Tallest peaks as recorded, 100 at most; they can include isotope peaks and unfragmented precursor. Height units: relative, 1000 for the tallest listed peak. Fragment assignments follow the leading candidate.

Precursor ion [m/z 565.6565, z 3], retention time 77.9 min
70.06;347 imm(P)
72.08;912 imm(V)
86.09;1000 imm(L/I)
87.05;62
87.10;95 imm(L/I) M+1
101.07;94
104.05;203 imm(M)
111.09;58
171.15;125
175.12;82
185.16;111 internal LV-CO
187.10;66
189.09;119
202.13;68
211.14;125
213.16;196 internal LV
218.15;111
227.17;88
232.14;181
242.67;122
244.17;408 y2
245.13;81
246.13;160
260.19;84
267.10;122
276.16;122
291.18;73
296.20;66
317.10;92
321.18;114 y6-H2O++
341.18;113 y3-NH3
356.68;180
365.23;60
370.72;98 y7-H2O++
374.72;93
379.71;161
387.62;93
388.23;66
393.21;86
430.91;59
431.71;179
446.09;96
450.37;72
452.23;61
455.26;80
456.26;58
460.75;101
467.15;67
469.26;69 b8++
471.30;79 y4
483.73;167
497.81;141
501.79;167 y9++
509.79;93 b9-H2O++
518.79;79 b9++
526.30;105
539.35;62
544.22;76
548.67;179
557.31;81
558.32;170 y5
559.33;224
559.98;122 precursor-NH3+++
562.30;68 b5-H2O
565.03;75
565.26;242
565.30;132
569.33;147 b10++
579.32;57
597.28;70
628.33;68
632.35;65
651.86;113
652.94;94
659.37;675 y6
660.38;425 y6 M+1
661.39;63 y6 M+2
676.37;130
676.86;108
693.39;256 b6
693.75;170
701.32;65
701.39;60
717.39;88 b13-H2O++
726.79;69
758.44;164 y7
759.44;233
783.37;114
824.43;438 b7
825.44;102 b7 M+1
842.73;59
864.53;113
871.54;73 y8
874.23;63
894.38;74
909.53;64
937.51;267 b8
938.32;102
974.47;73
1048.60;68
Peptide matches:
1) LLHESLMLVTSLNPK | very strong
Share of listed intensity explained: 50%; Cleavages seen: 7 of 14; Source protein: fumarate hydratase (L484_007482, W9RTY2); Position in protein: 431-445

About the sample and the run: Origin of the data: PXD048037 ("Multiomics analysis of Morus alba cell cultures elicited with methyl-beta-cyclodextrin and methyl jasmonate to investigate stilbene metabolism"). Sample organism: Morus alba. Experimental condition: material: suspension culture cells; extract: total protein, phenol extraction, tryptic digest. Proteins were digested with trypsin. MS2 spectra: CID, acquired on 6550 iFunnel Q-TOF LC/MS.